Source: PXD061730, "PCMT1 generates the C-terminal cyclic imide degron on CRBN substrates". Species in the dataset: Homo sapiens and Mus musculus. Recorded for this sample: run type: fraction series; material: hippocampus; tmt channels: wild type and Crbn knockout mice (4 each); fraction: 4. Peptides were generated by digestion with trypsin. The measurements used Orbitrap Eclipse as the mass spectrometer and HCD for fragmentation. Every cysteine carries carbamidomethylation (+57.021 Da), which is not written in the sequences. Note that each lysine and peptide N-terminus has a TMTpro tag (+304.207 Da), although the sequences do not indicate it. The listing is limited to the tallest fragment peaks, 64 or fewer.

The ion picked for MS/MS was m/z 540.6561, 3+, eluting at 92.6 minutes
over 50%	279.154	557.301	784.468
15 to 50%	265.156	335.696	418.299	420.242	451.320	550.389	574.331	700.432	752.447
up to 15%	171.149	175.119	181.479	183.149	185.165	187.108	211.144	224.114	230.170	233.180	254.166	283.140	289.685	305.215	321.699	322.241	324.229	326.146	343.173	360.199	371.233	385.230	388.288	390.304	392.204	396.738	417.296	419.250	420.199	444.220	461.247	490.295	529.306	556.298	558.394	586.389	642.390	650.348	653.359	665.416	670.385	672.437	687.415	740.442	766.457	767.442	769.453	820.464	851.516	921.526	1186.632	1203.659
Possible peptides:
1) DHLVVSDVK, probability 0.99
Modifications: only the fixed ones; Elemental formula: C60[13C]14H124N14[15N]4O21; Calculated monoisotopic mass: 1618.9540 Da; Precursor error: -4.6 ppm; Bonds covered: 8 of 8; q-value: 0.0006; Taxon: Mus musculus; Order taken from the database: none
Interpreted peaks:
  187.108 int VS
  279.154 b(2)^2
  305.215 cleaved tag
  335.696 b(3)^2
  385.230 b(4)^2
  420.242 b(1)
  451.320 y(1)
  529.306 a(2)
  550.389 y(2)
  557.301 b(2)
  642.390 a(3)
  665.416 y(3)
  670.385 b(3)
  752.447 y(4)
  769.453 b(4)
  851.516 y(5)